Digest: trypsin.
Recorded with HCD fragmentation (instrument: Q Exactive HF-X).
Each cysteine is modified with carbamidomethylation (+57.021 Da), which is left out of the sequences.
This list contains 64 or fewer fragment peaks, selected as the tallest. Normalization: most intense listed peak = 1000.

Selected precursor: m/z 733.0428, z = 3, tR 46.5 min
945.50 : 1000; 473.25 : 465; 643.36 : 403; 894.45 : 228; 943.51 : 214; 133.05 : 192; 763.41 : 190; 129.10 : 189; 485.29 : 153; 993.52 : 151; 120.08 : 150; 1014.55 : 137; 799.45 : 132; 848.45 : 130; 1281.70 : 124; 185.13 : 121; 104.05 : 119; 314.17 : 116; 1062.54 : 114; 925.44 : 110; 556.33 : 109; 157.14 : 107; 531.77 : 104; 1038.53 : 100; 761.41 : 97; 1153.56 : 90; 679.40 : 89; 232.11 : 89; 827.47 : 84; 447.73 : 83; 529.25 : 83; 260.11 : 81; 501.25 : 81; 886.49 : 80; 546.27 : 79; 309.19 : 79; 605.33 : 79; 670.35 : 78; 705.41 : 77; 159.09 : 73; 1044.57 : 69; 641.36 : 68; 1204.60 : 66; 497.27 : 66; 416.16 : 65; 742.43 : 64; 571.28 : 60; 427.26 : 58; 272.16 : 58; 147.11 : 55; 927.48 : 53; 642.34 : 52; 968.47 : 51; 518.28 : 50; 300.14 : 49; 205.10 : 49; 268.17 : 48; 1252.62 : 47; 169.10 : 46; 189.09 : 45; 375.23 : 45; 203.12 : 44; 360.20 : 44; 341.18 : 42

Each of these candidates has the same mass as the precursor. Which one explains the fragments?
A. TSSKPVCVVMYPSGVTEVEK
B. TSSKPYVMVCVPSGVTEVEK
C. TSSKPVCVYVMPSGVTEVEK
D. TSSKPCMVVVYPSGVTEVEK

Candidate B. Match counts for b and y ions: 9 for A, 17 for B, 9 for C and 9 for D.

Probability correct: 99%
Peak identities: 147.11 is y(1)+ +K, 375.23 is y(3)+ +VE, 605.33 is y(5)+ +TE, 761.41 is y(7)+ +GV, 848.45 is y(8)+ +S, 945.50 is y(9)+ +P, 473.25 is y(9)++, 1044.57 is y(10)+ +V, 1204.60 is y(11)+ +C, 670.35 is y(18)+++, 189.09 is b(2)+ +TS, 763.41 is b(7)+, 894.45 is b(8)+ +M, 447.73 is b(8)++, 993.52 is b(9)+ +V, 497.27 is b(9)++, 1153.56 is b(10)+ +C, 1252.62 is b(11)+ +V, 129.10 is y(1)-H2O+, 232.11 is int. VC-CO, 260.11 is int. VC, 341.18 is int. VPSG, 360.20 is int. PYV, 571.28 is int. PSGVTE, 104.05 is imm M, 133.05 is imm C(cam)
Probable second peptide in the scan: FGGGNILMKPAVAGSGVSAGGPVR (3+, m/z 733.74): 205.10 is b(2)+, 485.29 is y(5)+, 546.27 is b(6)+, 556.33 is y(6)+, 643.36 is y(7)+, 742.43 is y(8)+, 799.45 is y(9)+, 886.49 is y(10)+, 943.51 is y(11)+, 1014.55 is y(12)+, 1281.70 is y(15)+